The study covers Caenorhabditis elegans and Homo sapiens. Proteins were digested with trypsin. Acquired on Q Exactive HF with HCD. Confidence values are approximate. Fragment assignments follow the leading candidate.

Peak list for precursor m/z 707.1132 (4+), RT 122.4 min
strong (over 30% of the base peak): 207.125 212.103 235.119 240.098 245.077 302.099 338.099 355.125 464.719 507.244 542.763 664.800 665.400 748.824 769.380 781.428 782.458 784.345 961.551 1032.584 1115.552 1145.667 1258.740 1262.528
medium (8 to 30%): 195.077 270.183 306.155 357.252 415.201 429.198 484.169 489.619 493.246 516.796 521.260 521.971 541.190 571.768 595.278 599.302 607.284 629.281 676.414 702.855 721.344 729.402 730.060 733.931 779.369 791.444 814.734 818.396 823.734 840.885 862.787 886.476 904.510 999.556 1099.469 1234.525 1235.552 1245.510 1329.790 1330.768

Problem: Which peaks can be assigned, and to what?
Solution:
| m/z | ion |
|---|---|
| 357.252 | y3 |
| 676.414 | y5 |
| 791.444 | y6 |
| 961.551 | y8 |
| 1032.584 | y9 |
| 516.796 | y9(2+) |
| 1145.667 | y10 |
| 1258.740 | y11 |
| 1329.790 | y12 |
| 665.400 | y12(2+) |
| 733.931 | y13(2+) |
| 489.619 | y13(3+) |
| 782.458 | y14(2+) |
| 521.971 | y14(3+) |
| 729.402 | y19(3+) |
| 781.428 | y21(3+) |
| 862.787 | y23(3+) |
| 240.098 | b2 |
| 355.125 | b3 |
| 484.169 | b4 |
| 541.190 | b5 |
| 1099.469 | b10 |
| 1262.528 | b11 |
| 748.824 | b13(2+) |
| 784.345 | b14(2+) |
| 840.885 | b15(2+) |
| 769.380 | b21(3+) |
| 823.734 | b22(3+) |
| 338.099 | b3-NH3 |
| 1245.510 | b11-NH3 |
| 212.103 | a2 |
| 702.855 | parent-NH3(4+) |
| 207.125 | int(PH-CO) |
| 235.119 | int(PH) |
| 245.077 | int(DE) |
| 302.099 | int(DEG) |
| 306.155 | int(PHA) |

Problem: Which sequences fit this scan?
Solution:
#1 (pyro)-QQDEGVSDRTYPHAIIAGIDRYPLK, probability 99%

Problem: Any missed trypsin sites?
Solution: Yes: after R9 and R21 (2 in all).

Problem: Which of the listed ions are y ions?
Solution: y3, y5, y6, y8, y9, y10, y11, y12, y13, y14, y19, y21 and y23.